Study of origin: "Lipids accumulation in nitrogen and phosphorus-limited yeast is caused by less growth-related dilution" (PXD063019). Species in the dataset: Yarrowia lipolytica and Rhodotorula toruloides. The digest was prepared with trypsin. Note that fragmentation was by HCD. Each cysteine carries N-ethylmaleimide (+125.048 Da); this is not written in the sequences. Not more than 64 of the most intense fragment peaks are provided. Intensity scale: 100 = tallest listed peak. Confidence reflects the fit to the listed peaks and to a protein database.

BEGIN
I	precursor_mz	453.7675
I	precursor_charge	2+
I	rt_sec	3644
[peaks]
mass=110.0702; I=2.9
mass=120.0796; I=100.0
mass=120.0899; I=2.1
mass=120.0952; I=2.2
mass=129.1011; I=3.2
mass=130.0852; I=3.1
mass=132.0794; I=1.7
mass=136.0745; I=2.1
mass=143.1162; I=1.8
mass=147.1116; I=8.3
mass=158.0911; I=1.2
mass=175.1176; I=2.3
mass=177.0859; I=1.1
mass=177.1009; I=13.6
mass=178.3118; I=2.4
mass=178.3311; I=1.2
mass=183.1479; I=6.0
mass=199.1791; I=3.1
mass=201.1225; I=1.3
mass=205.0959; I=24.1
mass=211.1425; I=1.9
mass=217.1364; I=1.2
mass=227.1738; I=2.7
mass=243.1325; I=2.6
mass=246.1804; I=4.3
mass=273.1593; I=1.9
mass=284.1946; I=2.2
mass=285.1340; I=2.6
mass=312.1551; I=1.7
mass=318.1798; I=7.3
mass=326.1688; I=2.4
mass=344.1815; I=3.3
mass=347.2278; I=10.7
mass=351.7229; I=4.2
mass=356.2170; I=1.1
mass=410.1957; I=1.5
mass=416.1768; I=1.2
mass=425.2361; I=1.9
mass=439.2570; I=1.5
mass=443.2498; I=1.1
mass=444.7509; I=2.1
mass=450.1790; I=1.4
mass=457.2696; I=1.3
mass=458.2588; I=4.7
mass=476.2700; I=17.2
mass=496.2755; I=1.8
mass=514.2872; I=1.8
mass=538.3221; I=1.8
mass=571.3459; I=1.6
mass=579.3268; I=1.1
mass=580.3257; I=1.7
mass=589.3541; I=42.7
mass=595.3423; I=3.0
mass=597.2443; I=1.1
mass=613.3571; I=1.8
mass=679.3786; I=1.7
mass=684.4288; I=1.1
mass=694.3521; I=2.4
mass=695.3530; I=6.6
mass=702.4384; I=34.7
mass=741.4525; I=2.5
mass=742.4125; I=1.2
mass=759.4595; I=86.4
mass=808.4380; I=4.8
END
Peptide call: FGLLETVK
Est. probability: 99%
PTMs: none | Elemental formula: C43H71N9O12 | Calculated monoisotopic mass: 905.5222 Da | Bond coverage: 7 of 7 | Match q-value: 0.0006 | Observed mass: 905.520 Da
What each peak is: 147.1116 = y_1 | 246.1804 = y_2 | 347.2278 = y_3 | 476.2700 = y_4 | 589.3541 = y_5 | 702.4384 = y_6 | 351.7229 = y_6^2 | 759.4595 = y_7 | 205.0959 = b_2 | 318.1798 = b_3 | 129.1011 = y_1-H2O | 130.0852 = y_1-NH3 | 458.2588 = y_4-H2O | 571.3459 = y_5-H2O | 684.4288 = y_6-H2O | 741.4525 = y_7-H2O | 742.4125 = b_7-H2O | 177.1009 = a_2 | 199.1791 = int(LL-CO) | 201.1225 = int(TV) | 227.1738 = int(LL) | 243.1325 = int(LE) | 284.1946 = int(GLL) | 326.1688 = int(LET-H2O) | 344.1815 = int(LET) | 356.2170 = int(LLE) | 443.2498 = int(LETV) | 120.0796 = imm F